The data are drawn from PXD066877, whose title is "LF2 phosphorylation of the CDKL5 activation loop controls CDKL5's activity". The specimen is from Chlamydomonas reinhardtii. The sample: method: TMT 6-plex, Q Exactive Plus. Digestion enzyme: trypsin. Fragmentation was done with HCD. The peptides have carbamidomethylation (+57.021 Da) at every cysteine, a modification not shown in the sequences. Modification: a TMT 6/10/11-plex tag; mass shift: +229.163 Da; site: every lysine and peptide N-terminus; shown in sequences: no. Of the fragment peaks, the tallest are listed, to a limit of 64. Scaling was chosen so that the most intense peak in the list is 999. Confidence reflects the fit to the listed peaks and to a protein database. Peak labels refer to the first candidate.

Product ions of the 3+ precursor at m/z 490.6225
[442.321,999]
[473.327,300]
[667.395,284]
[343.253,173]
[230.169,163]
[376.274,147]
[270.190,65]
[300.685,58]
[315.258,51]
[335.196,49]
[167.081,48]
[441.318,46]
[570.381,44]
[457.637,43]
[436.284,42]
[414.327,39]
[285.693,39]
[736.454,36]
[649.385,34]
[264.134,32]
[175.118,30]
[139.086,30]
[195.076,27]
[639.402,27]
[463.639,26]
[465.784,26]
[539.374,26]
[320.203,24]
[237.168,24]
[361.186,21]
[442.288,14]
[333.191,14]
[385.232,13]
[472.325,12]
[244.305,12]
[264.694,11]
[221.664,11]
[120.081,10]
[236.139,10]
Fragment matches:
m/z 442.321: b2
m/z 473.327: y2
m/z 343.253: b1
m/z 230.169: whole tag
m/z 376.274: y1
m/z 315.258: a1
m/z 570.381: y3
m/z 414.327: a2
m/z 285.693: y3^2+
m/z 736.454: y5-H3PO4
m/z 639.402: y4-H3PO4
m/z 465.784: y7-H3PO4^2+
m/z 539.374: b3
m/z 320.203: y4-H3PO4^2+
m/z 237.168: y2^2+
Best candidate: LVPPPS(+79.97)PPK [0.99]
Modifications: phosphorylation on S6
Chemical formula: C61[13C]8H115N12[15N]2O18P
Theoretical neutral mass: 1468.8460 Da
Cleavages seen: 6 of 8
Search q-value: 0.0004
From protein: Cilia- and flagella-associated protein 74 (CFAP74, D4P3R7)
Order taken from the database: P4-S6